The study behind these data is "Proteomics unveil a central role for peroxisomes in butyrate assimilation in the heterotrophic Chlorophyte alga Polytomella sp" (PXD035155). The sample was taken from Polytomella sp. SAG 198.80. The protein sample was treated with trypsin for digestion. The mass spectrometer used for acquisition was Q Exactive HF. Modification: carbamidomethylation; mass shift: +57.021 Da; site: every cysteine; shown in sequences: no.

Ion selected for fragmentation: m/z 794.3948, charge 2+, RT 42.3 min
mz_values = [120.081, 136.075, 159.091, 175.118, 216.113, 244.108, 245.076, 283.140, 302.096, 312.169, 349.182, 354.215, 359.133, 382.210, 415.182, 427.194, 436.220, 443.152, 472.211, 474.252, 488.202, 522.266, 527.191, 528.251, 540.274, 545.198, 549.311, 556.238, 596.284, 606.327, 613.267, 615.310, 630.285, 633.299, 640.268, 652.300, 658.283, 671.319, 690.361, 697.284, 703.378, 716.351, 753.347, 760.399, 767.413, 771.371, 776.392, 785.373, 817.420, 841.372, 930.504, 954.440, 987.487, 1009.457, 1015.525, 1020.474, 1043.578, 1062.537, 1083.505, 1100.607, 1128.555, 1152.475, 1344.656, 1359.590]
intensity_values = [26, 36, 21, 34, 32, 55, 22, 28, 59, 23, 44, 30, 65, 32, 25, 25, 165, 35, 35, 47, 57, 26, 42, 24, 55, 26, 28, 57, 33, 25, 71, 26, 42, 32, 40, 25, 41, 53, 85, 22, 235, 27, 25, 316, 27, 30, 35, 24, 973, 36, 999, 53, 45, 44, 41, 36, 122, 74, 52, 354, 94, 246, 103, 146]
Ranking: {"GWDEGILGGPGISAMK": "99%"}
Modified residues: none; Monoisotopic mass: 1586.7763 Da; Error: -0.8 ppm; Share of listed intensity explained: 65%; Bonds covered: 11 of 15; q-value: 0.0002; Stretches of unproven order: G1-W2, S13-K16
Peaks accounted for: 436.220 is y4, 549.311 is y5, 606.327 is y6, 703.378 is y7, 760.399 is y8, 817.420 is y9, 930.504 is y10, 1043.578 is y11, 1100.607 is y12, 244.108 is b2, 359.133 is b3, 545.198 is b5, 658.283 is b6, 771.371 is b7, 527.191 is b5-H2O, 640.268 is b6-H2O, 753.347 is b7-H2O, 216.113 is a2, 630.285 is a6, 245.076 is int. DE, 302.096 is int. DEG, 415.182 is int. DEGI, 159.091 is imm. W